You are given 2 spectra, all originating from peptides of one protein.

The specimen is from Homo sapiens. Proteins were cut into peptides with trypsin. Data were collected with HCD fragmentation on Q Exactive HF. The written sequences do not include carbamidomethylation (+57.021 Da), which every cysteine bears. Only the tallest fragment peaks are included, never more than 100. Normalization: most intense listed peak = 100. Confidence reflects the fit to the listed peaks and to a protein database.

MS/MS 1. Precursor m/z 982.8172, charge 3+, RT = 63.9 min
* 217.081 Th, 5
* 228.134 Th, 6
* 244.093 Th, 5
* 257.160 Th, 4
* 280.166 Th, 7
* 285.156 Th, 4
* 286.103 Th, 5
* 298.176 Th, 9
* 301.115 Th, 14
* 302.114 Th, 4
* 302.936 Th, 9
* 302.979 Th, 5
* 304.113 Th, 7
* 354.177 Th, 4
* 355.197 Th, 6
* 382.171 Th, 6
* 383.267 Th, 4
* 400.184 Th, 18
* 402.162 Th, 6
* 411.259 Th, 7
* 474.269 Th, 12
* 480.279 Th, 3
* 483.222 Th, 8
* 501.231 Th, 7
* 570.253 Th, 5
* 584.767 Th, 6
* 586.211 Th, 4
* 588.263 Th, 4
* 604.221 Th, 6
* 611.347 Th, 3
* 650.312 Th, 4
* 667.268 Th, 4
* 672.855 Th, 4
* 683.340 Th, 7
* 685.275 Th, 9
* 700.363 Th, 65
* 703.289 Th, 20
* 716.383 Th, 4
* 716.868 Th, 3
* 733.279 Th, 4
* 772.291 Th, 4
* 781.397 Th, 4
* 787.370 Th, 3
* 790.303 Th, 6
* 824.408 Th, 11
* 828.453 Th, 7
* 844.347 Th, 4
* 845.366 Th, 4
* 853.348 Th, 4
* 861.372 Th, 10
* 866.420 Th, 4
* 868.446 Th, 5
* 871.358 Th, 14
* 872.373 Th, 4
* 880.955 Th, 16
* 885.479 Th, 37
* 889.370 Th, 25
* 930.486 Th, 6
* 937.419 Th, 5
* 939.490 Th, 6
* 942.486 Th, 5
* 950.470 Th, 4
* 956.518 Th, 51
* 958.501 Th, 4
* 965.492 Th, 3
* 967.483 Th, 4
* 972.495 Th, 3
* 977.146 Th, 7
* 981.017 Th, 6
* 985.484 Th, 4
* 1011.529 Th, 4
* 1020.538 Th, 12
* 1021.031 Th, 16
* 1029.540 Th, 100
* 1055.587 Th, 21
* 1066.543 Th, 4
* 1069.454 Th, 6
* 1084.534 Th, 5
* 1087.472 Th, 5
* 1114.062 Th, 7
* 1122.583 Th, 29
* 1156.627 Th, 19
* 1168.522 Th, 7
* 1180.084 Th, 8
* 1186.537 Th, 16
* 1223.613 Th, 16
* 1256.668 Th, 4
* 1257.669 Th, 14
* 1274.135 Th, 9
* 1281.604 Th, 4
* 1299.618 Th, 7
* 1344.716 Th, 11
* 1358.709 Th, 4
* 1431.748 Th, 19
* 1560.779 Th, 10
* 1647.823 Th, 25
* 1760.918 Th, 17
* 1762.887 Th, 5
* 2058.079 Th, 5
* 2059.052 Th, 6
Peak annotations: 474.269 is y5+; 700.363 is y7+; 828.453 is y8+; 885.479 is y9+; 956.518 is y10+; 1055.587 is y11+; 1156.627 is y12+; 1257.669 is y13+; 1344.716 is y14+; 672.855 is y14++; 1431.748 is y15+; 716.383 is y15++; 1560.779 is y16+; 1647.823 is y17+; 824.408 is y17++; 1760.918 is y18+; 880.955 is y18++; 930.486 is y19++; 981.017 is y20++; 2058.079 is y21+; 1029.540 is y21++; 1122.583 is y22++; 1180.084 is y23++; 1223.613 is y24++; 1274.135 is y25++; 228.134 is b3+; 285.156 is b4+; 400.184 is b5+; 501.231 is b6+; 588.263 is b7+; 703.289 is b8+; 889.370 is b9+; 1087.472 is b11+; 1186.537 is b12+; 1299.618 is b13+; 683.340 is y7-NH3+; 868.446 is y9-NH3+; 939.490 is y10-NH3+; 972.495 is y20-NH3++; 1020.538 is y21-H2O++; 1021.031 is y21-NH3++; 1114.062 is y22-NH3++; 382.171 is b5-H2O+; 483.222 is b6-H2O+; 570.253 is b7-H2O+; 685.275 is b8-H2O+; 871.358 is b9-H2O+; 1069.454 is b11-H2O+; 1168.522 is b12-H2O+; 1281.604 is b13-H2O+; 257.160 is a4+; 861.372 is a9+; 977.146 is precursor-NH3+++; 217.081 is int. DT; 244.093 is int. AGD; 280.166 is int. PTV-H2O; 286.103 is int. DTS-H2O; 298.176 is int. PTV; 301.115 is int. GAGD; 302.114 is int. DW; 304.113 is int. DTS; 355.197 is int. KPE; 411.259 is int. PTVL
Match: VGAGDTSDWPTVLSESSTTVAGKPEKGNGV
Match confidence: confident

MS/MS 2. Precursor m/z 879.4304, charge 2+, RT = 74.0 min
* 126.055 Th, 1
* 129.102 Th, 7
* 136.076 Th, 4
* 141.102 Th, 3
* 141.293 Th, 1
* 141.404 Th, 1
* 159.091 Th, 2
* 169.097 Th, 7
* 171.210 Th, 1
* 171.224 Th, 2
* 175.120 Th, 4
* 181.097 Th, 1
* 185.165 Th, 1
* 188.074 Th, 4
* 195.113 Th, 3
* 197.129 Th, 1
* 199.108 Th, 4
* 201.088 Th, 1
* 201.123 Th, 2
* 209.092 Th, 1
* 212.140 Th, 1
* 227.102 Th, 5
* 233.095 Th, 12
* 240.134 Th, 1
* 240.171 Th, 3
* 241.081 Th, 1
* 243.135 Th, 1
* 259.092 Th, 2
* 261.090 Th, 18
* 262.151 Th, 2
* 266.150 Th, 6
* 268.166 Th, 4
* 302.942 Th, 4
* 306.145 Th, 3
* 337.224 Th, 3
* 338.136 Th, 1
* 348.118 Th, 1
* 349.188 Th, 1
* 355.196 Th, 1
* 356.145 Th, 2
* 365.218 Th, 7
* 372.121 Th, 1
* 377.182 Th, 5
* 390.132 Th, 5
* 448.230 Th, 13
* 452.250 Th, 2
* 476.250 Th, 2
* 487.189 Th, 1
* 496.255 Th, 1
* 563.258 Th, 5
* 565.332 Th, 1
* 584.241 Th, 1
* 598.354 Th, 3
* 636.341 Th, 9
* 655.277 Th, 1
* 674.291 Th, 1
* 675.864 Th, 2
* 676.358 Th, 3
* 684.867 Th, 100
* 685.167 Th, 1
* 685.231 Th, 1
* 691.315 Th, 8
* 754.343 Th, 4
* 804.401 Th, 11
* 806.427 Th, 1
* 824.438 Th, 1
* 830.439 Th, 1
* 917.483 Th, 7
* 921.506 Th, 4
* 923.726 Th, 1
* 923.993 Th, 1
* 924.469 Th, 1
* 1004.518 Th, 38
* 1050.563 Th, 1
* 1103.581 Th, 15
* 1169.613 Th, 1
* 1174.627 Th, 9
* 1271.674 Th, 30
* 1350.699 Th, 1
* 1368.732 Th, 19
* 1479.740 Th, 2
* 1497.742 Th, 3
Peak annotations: 175.120 is y1+; 262.151 is y2+; 448.230 is y3+; 563.258 is y4+; 691.315 is y5+; 804.401 is y6+; 917.483 is y7+; 1004.518 is y8+; 1103.581 is y9+; 1174.627 is y10+; 1271.674 is y11+; 636.341 is y11++; 1368.732 is y12+; 684.867 is y12++; 261.090 is b2+; 390.132 is b3+; 487.189 is b4+; 584.241 is b5+; 655.277 is b6+; 754.343 is b7+; 674.291 is y5-NH3+; 675.864 is y12-H2O++; 676.358 is y12-NH3++; 372.121 is b3-H2O+; 233.095 is a2+; 141.102 is int. PA-CO; 169.097 is int. PA; 195.113 is int. PP; 199.108 is int. EP-CO; 201.123 is int. SL; 209.092 is int. EP-H2O; 227.102 is int. EP; 241.081 is int. EE-H2O; 259.092 is int. EE; 266.150 is int. PPA; 268.166 is int. PAV; 338.136 is int. EEP-H2O; 355.196 is int. PAVS; 356.145 is int. EEP; 365.218 is int. PPAV; 452.250 is int. PPAVS; 565.332 is int. PPAVSL; 159.091 is W immonium
Match: MEEPPAVSLLQDWSR
Match confidence: confident

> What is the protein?
Spindlin interactor and repressor of chromatin-binding protein (SPINDOC, Q9BUA3).

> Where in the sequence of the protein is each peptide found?
MEEPPAVSLLQDWSR (330-344), VGAGDTSDWPTVLSESSTTVAGKPEKGNGV (352-381).

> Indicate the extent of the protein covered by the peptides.
Together they cover 45 out of 381 residues (12%).